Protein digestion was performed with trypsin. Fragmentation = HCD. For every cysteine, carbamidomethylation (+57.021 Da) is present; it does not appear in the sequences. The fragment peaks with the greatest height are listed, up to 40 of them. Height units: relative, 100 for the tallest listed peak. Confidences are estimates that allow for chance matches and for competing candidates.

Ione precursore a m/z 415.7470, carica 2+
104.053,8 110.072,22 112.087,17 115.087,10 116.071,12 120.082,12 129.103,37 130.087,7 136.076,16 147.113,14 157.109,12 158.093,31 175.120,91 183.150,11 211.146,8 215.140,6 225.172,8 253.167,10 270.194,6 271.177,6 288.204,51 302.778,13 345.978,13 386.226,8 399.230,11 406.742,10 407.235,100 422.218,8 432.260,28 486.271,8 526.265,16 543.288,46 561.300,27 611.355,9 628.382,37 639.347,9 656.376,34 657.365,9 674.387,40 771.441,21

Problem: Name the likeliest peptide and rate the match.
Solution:
1. RLESGLR, probability 98%

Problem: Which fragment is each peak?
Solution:
m/z 175.120: y1
m/z 288.204: y2
m/z 432.260: y4
m/z 561.300: y5
m/z 674.387: y6
m/z 270.194: b2
m/z 486.271: b4
m/z 543.288: b5
m/z 656.376: b6
m/z 157.109: y1-18
m/z 158.093: y1-17
m/z 271.177: y2-17
m/z 657.365: y6-17
m/z 253.167: b2-17
m/z 526.265: b5-17
m/z 639.347: b6-17
m/z 628.382: a6
m/z 406.742: p-18^2+
m/z 407.235: p-17^2+
m/z 112.087: immonium R-17

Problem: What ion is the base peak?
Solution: m/z 407.235 is identified as p-17^2+, representing the whole peptide after loss of ammonia.

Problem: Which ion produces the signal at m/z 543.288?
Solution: The identity of the m/z 543.288 peak is b5: the first 5 residues (RLESG), charge 1+.